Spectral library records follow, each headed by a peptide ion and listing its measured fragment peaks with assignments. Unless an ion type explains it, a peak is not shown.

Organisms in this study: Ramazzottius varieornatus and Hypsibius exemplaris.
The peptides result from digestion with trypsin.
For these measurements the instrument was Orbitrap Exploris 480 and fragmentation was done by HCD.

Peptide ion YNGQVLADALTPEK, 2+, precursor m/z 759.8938
181.097   90 [internal-TP-H2O] / 186.088   114 [internal-GQ] / 199.109   52 [internal-TP] / 227.102   83 [internal-PE] / 250.119   54 [a2] / 261.087   135 [b2-NH3] / 278.115   365 [b2] / 285.156   96 [internal-GQV]
300.132   103 [internal-NGQ] / 317.125   51 [b3-H2O] / 318.109   54 [b3-NH3] / 335.135   250 [b3] / 373.209   920 [y3] / 399.199   80 [internal-NGQV] / 445.186   79 [b4-H2O] / 446.168   233 [b4-NH3]
463.195   132 [b4] / 474.258   297 [y4] / 545.237   94 [b5-NH3] / 562.259   49 [b5] / 583.824   57 [y11-H2O++] / 587.343   67 [y5] / 658.378   154 [y6] / 751.379   57 [precursor-NH3++]
773.405   222 [y7] / 844.439   649 [y8] / 957.526   999 [y9] / 1056.593   609 [y10] / 1167.627   42 [y11-NH3] / 1184.651   90 [y11] / 1224.660   76 [y12-NH3] / 1241.681   391 [y12]
Assignment confidence: 99%